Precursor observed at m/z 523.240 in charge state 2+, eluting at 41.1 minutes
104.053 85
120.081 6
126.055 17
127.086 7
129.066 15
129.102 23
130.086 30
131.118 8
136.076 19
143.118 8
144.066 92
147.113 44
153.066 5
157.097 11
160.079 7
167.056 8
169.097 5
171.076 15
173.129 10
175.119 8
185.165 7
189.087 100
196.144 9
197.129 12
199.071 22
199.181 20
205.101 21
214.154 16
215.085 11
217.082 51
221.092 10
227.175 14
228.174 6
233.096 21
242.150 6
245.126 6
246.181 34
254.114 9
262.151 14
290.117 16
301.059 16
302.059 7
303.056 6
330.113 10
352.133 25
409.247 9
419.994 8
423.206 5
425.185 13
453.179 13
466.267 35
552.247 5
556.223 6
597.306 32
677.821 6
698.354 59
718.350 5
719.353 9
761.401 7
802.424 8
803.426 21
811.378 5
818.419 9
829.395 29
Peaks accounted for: 147.113 y1; 246.181 y2; 409.247 y3; 466.267 y4; 597.306 y5; 698.354 y6; 829.395 y7; 217.082 b2; 129.102 y1-H2O; 130.086 y1-NH3; 811.378 y7-H2O; 199.071 b2-H2O; 330.113 b3-H2O; 189.087 a2; 205.101 internal-TM-CO; 215.085 internal-TM-H2O; 221.092 internal-GY; 233.096 internal-TM; 290.117 internal-TMG; 352.133 internal-MGY; 453.179 internal-TMGY; 104.053 imm M; 136.076 imm Y
Candidate sequences:
  DTMTMGYVK - 0.99
Mods: none
Formula: C44H72N10O15S2
Calculated mass: 1044.4620 Da
Intensity explained: 60%
Bond coverage: 7 of 8
Order not fixed by the main ion series: D1-T2

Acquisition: Source organism: Chlamydomonas reinhardtii. The study asks how different transition zone proteins control the protein composition of cilia in Chlamydomonas reinhardtii. Cilia were isolated from wild type and three transition zone mutants (tctn1, cep290, nphp4) and profiled by label-free proteomics. Sample conditions: strain: 21gr (CC-1690, mt+); genotype: wild type; material: cilia. Cleavage enzyme: trypsin. The mass spectrometer used was Q Exactive HF, with HCD as the fragmentation method.